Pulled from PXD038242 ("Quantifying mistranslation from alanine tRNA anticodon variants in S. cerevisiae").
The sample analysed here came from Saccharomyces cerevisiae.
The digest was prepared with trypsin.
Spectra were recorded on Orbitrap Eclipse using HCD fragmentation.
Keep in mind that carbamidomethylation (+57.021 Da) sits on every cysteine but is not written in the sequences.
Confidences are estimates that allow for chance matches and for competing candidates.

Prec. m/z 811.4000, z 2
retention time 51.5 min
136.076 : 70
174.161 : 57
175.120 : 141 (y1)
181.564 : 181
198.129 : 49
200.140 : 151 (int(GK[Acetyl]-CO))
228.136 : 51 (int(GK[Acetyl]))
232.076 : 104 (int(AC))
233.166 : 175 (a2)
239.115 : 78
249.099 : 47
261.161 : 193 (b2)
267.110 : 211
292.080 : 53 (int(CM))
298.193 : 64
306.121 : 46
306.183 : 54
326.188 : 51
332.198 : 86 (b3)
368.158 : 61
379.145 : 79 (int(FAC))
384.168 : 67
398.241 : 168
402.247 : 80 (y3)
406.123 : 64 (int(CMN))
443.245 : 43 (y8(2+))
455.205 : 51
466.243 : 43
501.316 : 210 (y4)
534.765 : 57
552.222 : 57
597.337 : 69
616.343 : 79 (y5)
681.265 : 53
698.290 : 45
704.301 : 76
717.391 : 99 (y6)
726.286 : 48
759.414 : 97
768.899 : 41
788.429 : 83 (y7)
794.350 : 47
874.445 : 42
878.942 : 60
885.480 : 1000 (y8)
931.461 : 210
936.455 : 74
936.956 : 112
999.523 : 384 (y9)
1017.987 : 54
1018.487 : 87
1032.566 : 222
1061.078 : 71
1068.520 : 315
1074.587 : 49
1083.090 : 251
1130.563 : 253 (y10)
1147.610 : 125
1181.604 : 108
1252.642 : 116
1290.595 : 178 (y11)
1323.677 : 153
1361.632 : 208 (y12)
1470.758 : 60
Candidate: IFACMNPATDVGK[Acetyl]R
How sure: 99%
PTMs: acetylation on K13; Theoretical neutral mass: 1620.7752 Da; Mass error: +6.3 ppm; Bond coverage: 11 of 13; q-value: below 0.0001; Protein's organism: Saccharomyces cerevisiae